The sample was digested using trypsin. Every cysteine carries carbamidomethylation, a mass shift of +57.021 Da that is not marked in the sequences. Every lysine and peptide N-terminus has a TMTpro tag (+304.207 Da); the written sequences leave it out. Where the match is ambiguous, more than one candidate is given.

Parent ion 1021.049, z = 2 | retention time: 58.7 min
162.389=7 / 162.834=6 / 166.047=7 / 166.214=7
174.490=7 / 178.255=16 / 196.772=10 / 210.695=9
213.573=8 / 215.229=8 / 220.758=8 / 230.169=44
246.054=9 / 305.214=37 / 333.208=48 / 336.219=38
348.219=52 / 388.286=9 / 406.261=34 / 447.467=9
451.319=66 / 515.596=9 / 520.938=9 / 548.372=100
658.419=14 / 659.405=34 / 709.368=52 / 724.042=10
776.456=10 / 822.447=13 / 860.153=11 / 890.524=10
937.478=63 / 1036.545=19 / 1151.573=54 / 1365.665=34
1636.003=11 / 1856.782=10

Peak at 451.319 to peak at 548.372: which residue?
The separation is 97.053, consistent with proline (P) at residue mass 97.053.

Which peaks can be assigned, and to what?
451.32 y1 +K; 548.37 y2 +P; 890.52 y5 +VDQ; 406.26 b1 +T; 709.37 b4 +STD; 822.45 b5 +L; 937.48 b6 +D; 1036.55 b7 +V; 1151.57 b8 +D; 1365.67 b10 +VD; 658.42 y3-H2O; 659.41 y3-NH3; 305.21 tag ion

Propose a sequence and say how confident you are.
TSTDLDVDVDQPK
Match confidence: 0.99